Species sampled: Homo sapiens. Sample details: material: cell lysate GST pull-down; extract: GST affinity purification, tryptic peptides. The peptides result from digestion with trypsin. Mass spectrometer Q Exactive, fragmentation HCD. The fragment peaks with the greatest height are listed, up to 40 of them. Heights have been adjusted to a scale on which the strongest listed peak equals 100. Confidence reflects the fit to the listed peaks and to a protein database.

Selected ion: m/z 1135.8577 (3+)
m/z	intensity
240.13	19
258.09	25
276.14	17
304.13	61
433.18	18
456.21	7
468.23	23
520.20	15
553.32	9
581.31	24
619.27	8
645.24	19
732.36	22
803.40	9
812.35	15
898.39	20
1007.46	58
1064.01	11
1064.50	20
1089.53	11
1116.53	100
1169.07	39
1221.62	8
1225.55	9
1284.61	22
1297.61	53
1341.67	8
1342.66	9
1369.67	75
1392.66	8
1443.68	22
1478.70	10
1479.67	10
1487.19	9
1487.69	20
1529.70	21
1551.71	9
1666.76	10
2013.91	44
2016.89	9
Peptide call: no peptide assigned